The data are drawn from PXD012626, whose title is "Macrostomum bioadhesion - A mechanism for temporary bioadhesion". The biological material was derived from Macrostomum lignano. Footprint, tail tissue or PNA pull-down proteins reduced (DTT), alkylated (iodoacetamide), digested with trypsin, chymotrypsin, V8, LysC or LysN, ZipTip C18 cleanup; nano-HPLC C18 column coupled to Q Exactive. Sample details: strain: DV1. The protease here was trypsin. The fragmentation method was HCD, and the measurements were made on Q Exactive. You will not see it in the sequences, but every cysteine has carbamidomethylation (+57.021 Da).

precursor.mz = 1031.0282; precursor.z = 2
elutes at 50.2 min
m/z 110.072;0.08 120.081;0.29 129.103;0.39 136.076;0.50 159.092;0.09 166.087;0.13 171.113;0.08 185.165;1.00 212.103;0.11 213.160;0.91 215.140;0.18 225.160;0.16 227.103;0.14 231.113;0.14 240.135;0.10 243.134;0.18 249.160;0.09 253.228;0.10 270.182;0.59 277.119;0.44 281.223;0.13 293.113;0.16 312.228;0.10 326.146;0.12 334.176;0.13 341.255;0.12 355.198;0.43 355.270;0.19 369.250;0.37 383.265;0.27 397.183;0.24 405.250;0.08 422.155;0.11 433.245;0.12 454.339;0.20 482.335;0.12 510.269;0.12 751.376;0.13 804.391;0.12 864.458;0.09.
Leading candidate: VLVGLYEEPEKPNNALEF, probability 0.80
Ions assigned: {"y1": 166.087, "y7": 804.391, "b2": 213.160, "b3": 312.228, "b4": 369.250, "b5": 482.335, "y2-H2O": 277.119, "a2": 185.165, "a4": 341.255, "a5": 454.339, "internal GL": 171.113, "internal PN": 212.103, "internal LE-CO": 215.140, "internal EP": 227.103, "internal LE": 243.134, "internal LVG": 270.182, "internal YE": 293.113, "internal PNN": 326.146, "internal GLY": 334.176, "internal PEK": 355.198, "internal LVGL": 383.265, "internal PNNA": 397.183, "internal YEE": 422.155, "internal VGLY": 433.245, "internal PNNAL": 510.269, "imm. F": 120.081, "imm. Y": 136.076}